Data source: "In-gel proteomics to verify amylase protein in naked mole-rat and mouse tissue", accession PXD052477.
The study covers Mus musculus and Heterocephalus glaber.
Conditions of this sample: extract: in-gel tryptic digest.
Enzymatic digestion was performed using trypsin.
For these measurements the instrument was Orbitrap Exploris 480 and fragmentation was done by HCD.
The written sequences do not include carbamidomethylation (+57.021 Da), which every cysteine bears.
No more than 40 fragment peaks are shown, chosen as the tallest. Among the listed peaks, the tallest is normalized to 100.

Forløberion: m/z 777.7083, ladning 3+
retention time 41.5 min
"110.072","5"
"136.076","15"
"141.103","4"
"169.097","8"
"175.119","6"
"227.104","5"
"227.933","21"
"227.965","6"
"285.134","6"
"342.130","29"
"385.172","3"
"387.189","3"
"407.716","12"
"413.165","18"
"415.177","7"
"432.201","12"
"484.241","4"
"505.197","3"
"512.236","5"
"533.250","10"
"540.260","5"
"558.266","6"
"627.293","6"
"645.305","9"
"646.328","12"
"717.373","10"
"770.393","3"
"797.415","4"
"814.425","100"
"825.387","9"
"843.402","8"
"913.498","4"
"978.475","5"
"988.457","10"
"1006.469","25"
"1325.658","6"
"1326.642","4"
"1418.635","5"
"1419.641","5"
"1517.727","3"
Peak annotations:
175.119 → y_1+ +R
432.201 → y_3+ +PC
533.250 → y_4+ +T
646.328 → y_5+ +L
717.373 → y_6+ +A
814.425 → y_7+ +P
407.716 → y_7++
913.498 → y_8+ +V
1325.658 → y_12+
285.134 → b_2+ +HF
558.266 → b_5+ +SSV
645.305 → b_6+ +S
843.402 → b_8+ +PT
1006.469 → b_9+ +Y
1418.635 → b_13+
415.177 → y_3-NH3+
540.260 → b_5-H2O+
627.293 → b_6-H2O+
825.387 → b_8-H2O+
988.457 → b_9-H2O+
978.475 → a_9+
141.103 → internal-PA-CO
169.097 → internal-PA
227.104 → internal-PE
342.130 → internal-PED
413.165 → internal-PEDA
505.197 → internal-YPED
512.236 → internal-PEDAV
110.072 → imm. H
136.076 → imm. Y
1419.641 → b_13+ M+1
Possible sequences:
- HFSSVSPTYPEDAVPALTPCR, probability 99%
Molecular formula: C103H155N27O33S
Mass error: +1.3 ppm
Explained intensity: 88%
Bond coverage: 12 of 20
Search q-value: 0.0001
Protein match: Cytochrome b-c1 complex subunit 1, mitochondrial (LOC101719627, G5AVL7)
Location: 249-269
Residues the ladder does not order: H1-F2, S3-V5, P7-T8, P10-A13, P19-C20